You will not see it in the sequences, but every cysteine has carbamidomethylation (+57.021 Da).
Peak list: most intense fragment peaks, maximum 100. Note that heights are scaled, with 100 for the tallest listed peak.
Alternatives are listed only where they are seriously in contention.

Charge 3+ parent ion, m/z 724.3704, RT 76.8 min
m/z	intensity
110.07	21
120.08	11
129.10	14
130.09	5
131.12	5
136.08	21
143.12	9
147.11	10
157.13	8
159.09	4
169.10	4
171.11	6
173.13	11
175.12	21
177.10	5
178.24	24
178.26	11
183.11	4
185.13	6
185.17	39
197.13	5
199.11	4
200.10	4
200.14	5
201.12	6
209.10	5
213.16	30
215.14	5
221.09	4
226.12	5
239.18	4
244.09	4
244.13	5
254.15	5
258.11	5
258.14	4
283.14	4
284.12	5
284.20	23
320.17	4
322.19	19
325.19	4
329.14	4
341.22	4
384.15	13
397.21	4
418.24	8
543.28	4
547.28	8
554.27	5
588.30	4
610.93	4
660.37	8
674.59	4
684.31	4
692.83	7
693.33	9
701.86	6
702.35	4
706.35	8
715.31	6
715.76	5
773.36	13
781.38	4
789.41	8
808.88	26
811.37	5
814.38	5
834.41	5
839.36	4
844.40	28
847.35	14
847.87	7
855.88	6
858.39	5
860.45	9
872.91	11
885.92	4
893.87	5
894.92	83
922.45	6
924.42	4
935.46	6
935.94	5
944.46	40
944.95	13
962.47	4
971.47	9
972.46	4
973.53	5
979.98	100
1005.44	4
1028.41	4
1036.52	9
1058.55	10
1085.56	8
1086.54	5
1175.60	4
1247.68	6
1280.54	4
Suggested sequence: not identified
Precursor neutral mass: 2170.089 Da

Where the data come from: The sample was sourced from Moorella thermoacetica ATCC 39073. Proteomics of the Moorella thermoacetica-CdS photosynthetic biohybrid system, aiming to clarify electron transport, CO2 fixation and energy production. Sample conditions: strain: ATCC 39073. The proteins had been digested by trypsin. The spectra come from Orbitrap Fusion Lumos, and fragmentation was by HCD.